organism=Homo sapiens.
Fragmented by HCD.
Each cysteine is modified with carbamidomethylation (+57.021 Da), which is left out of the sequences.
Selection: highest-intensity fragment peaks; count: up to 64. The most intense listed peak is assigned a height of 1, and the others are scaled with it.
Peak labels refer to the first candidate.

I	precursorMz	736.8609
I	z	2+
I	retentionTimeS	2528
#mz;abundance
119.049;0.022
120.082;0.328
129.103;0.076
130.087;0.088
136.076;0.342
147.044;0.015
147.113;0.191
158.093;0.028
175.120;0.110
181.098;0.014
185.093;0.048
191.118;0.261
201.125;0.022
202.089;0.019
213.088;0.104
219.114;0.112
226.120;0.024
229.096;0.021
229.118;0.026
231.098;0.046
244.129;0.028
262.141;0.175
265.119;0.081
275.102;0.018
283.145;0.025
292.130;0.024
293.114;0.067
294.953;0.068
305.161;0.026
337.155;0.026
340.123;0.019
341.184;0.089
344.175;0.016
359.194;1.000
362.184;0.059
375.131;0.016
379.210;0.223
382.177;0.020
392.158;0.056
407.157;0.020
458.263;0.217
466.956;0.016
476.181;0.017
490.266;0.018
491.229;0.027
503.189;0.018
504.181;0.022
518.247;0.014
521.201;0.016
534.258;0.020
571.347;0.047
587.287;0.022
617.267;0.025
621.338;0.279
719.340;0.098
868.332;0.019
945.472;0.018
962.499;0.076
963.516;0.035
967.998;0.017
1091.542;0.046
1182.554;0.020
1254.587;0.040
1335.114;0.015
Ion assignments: 147.113 y1 +K | 262.141 y2 +D | 359.194 y3 +P | 458.263 y4 +V | 571.347 y5 +I | 962.499 y8 +NNY | 1091.542 y9 +E | 219.114 b2 +AF | 382.177 b3 +Y | 129.103 y1-18 | 130.087 y1-17 | 244.129 y2-18 | 341.184 y3-18 | 945.472 y8-17 | 191.118 a2 | 185.093 internal PD-28 | 213.088 internal PD | 229.096 internal NN | 265.119 internal YE-28 | 275.102 internal YE-18 | 293.114 internal YE | 392.158 internal NNY | 407.157 internal YEN | 490.266 internal NYIV | 521.201 internal YENN | 120.082 immonium F | 136.076 immonium Y
Potential peptides: {"AFYENNYIVPDK": 0.99}
PTMs: none
Calculated monoisotopic mass: 1471.6983 Da
Precursor mass error: +6.0 ppm
Bond coverage: 8 of 11
Observed mass: 1471.707 Da